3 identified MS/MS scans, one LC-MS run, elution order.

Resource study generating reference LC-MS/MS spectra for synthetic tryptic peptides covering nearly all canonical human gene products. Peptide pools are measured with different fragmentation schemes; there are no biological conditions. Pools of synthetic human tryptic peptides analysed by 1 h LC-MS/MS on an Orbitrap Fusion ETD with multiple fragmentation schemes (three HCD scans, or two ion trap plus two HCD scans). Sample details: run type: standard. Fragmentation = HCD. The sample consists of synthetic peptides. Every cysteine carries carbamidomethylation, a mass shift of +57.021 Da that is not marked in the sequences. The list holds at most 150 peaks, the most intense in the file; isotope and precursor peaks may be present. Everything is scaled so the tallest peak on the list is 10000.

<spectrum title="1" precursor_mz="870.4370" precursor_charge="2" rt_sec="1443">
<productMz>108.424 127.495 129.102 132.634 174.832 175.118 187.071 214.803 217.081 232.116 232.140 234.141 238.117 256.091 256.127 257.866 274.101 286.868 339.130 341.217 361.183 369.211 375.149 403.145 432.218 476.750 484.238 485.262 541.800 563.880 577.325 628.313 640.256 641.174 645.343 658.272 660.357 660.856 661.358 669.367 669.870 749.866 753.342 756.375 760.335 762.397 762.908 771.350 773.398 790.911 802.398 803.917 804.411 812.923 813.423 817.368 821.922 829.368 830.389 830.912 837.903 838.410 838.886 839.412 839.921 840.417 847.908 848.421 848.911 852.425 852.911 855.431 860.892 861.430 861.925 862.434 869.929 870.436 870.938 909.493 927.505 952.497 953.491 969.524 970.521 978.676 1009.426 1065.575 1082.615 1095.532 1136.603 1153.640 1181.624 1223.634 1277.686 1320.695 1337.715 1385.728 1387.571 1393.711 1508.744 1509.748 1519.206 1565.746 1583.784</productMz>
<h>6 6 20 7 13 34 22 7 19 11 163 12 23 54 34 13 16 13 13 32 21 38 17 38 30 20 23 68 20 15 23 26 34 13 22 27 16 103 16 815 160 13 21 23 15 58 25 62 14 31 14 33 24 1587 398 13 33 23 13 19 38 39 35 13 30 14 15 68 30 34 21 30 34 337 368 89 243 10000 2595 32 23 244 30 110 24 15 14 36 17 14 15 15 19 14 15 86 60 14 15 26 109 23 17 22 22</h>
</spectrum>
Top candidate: DTGEPSALPVQGRAEGR
Confidence: 0.99
Fragment annotation: y1 at 175.118; internal GE at 187.071; b2 at 217.081; y2 at 232.140; internal PSA-H2O at 238.117; b3-H2O at 256.091; internal PSA at 256.127; b3 at 274.101; y3 at 361.183; internal PSAL at 369.211; a4 at 375.149; b4 at 403.145; y4 at 432.218; y9-NH3 2+ at 476.750; y9 2+ at 485.262; y10 2+ at 541.800; y11 2+ at 577.325; y6-NH3 at 628.313; b7-H2O at 640.256; y6 at 645.343; b7 at 658.272; y13-H2O 2+ at 660.357; y13-NH3 2+ at 660.856; y13-NH3 2+ iso1 at 661.358; y13 2+ at 669.367; y13 2+ iso1 at 669.870; b8-H2O at 753.342; y7-NH3 at 756.375; y15 2+ at 762.397; b8 at 771.350; y7 at 773.398; y16-H2O 2+ at 803.917; y16-H2O 2+ iso1 at 804.411; y16 2+ at 812.923; y16 2+ iso1 at 813.423; y8-NH3 at 855.431; parent-H2O 2+ at 861.430; parent-H2O 2+ iso1 at 861.925; parent-H2O 2+ iso2 at 862.434; parent 2+ at 870.436; parent 2+ iso1 at 870.938; y9-NH3 at 952.497; y9 at 969.524; y9 iso1 at 970.521; y10-NH3 at 1065.575; y10 at 1082.615; b11 at 1095.532; y11-NH3 at 1136.603; y11 at 1153.640; y12-NH3 at 1223.634; y13-NH3 at 1320.695; y13 at 1337.715; b15 at 1508.744; b15 iso1 at 1509.748; b16 at 1565.746

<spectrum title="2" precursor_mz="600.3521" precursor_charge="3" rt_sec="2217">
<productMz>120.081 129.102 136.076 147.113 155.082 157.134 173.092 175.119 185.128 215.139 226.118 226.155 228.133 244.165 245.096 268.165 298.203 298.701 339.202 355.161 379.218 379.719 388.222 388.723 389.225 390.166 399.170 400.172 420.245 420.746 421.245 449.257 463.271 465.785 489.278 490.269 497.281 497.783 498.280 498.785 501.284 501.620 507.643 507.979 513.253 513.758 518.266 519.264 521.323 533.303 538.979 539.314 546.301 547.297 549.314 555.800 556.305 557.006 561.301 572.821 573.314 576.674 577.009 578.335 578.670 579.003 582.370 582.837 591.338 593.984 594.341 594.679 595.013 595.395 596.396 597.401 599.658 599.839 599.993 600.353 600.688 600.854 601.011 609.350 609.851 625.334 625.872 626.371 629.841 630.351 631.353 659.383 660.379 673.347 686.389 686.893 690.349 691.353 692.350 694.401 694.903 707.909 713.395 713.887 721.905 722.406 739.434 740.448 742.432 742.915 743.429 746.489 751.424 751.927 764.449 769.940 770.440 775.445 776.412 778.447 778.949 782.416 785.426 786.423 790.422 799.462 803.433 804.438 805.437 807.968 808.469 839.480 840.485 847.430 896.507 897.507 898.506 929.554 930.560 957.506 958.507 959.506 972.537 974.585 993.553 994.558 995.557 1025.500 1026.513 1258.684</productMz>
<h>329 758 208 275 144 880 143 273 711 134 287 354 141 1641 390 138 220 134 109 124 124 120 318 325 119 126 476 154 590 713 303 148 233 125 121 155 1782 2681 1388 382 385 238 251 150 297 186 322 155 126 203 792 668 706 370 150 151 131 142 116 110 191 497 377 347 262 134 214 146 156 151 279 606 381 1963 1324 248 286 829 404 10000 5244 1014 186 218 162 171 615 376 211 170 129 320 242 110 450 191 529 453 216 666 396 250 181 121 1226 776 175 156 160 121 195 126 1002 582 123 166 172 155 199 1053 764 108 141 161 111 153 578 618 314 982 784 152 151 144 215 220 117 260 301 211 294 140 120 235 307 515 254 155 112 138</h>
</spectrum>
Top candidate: ALLNHGAVRVWPGALPK
Confidence: 0.99
Fragment annotation: y1-H2O at 129.102; y1 at 147.113; a2 at 157.134; b2 at 185.128; internal PGA at 226.118; y2-H2O at 226.155; internal GAV at 228.133; y2 at 244.165; internal PGAL at 339.202; b8 2+ at 388.723; b8 2+ iso1 at 389.225; y14 3+ at 501.284; y14 3+ iso1 at 501.620; a5 at 521.323; y15 3+ at 538.979; y15 3+ iso1 at 539.314; b5 at 549.314; y16 3+ at 576.674; y16 3+ iso1 at 577.009; parent-NH3 3+ at 594.679; parent-NH3 3+ iso1 at 595.013; parent 3+ at 600.353; parent 3+ iso1 at 600.688; b11 2+ at 609.350; b11 2+ iso1 at 609.851; y12 2+ at 625.872; y12 2+ iso1 at 626.371; b13 2+ at 686.389; b13 2+ iso1 at 686.893; y13 2+ at 694.401; y13 2+ iso1 at 694.903; b14-NH3 2+ at 713.395; b14 2+ at 721.905; b14 2+ iso1 at 722.406; y14-NH3 2+ at 742.915; y14 2+ at 751.424; y14 2+ iso1 at 751.927; b15-NH3 2+ at 769.940; b15-NH3 2+ iso1 at 770.440; b15 2+ at 778.447; b15 2+ iso1 at 778.949; y15 2+ at 807.968; y15 2+ iso1 at 808.469

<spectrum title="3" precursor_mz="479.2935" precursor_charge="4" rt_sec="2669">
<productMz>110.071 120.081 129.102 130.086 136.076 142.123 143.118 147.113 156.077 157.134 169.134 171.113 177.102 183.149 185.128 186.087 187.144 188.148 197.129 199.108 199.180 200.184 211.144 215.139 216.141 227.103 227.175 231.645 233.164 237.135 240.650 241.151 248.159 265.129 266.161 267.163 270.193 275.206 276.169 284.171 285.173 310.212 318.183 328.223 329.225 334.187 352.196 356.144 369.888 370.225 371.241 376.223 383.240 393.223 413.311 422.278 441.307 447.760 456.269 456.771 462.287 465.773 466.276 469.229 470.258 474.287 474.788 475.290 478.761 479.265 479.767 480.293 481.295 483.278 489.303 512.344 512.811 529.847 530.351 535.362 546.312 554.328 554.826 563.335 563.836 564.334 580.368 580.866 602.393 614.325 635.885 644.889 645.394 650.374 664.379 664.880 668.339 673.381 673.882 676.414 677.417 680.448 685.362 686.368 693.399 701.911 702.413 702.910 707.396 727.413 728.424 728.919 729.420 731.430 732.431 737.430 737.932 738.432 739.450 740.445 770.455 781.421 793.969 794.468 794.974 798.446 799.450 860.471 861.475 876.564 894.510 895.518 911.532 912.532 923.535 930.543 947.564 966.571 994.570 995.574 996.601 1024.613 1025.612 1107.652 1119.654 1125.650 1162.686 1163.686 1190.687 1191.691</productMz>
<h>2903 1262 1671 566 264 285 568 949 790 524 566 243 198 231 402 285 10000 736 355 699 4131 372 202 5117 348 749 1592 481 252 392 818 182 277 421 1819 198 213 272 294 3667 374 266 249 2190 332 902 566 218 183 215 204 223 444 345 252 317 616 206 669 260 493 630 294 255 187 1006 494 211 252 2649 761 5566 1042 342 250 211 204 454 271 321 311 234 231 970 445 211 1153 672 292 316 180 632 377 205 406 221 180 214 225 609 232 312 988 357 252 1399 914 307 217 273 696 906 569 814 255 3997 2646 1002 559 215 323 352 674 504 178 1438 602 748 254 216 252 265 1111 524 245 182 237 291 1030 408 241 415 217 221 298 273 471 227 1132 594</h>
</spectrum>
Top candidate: TLLIANETLRIPVPVHK
Confidence: 0.99
Fragment annotation: H immonium at 110.071; y1-H2O at 129.102; y1-NH3 at 130.086; y1 at 147.113; internal IA-CO at 157.134; internal IP-CO at 183.149; internal IA at 185.128; internal AN at 186.087; a2 at 187.144; a2 iso1 at 188.148; b2-H2O at 197.129; internal LL-CO at 199.180; internal LL-CO iso1 at 200.184; internal IP at 211.144; b2 at 215.139; b2 iso1 at 216.141; internal LL at 227.175; internal VH at 237.135; y4 2+ at 240.650; y4 2+ iso1 at 241.151; y2-H2O at 266.161; y2-H2O iso1 at 267.163; internal LR at 270.193; y2 at 284.171; y2 iso1 at 285.173; b3-H2O at 310.212; b3 at 328.223; b3 iso1 at 329.225; internal PVH at 334.187; internal TLR at 371.241; y3 at 383.240; a4 at 413.311; b4 at 441.307; b5 at 512.344; y9 2+ at 529.847; y9 2+ iso1 at 530.351; b10-H2O 2+ at 554.328; b10-H2O 2+ iso1 at 554.826; b10 2+ at 563.335; b10 2+ iso1 at 563.836; b10 2+ iso2 at 564.334; y10 2+ at 580.368; y10 2+ iso1 at 580.866; y11-H2O 2+ at 635.885; y11 2+ at 644.889; y11 2+ iso1 at 645.394; y6 at 676.414; y6 iso1 at 677.417; y12-NH3 2+ at 693.399; y12 2+ at 701.911; y12 2+ iso1 at 702.413; y12 2+ iso2 at 702.910; y13-H2O 2+ at 728.424; y13-NH3 2+ at 728.919; y13-NH3 2+ iso1 at 729.420; y13 2+ at 737.430; y13 2+ iso1 at 737.932; y13 2+ iso2 at 738.432; y14 2+ at 793.969; y14 2+ iso1 at 794.468; y14 2+ iso2 at 794.974; b10-H2O at 1107.652